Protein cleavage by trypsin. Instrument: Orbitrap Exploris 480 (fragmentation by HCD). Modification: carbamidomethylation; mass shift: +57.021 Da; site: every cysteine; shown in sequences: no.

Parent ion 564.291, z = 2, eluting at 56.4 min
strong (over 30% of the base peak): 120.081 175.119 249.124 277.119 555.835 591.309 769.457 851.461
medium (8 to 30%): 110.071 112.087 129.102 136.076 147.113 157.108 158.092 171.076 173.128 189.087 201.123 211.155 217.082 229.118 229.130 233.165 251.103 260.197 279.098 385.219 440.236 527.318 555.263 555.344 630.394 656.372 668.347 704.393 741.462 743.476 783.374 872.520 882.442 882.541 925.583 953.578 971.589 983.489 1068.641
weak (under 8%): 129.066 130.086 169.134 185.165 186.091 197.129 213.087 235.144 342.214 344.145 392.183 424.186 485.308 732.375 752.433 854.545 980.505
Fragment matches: 147.113: y1+, 591.309: y6+, 704.393: y7+, 851.461: y8+, 980.505: y9+, 277.119: b2+, 424.186: b3+, 129.102: y1-H2O+, 130.086: y1-NH3+, 249.124: a2+, 120.081: immonium F
Best candidate: FEFIGNSSVK - 99%
Modified residues: none | Monoisotopic mass: 1126.5659 Da | Backbone bonds with an ion: 5 of 9 | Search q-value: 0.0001 | Stretches of unproven order: G5-V9
Probable second peptide in the scan: RVEIASILAR/2 at m/z 564.35, with 175.119: y1+, 385.219: b3+, 630.394: y6+, 656.372: b6+, 743.476: y7+, 769.457: b7+, 872.520: y8+, 882.541: b8+, 953.578: b9+, 971.589: y9+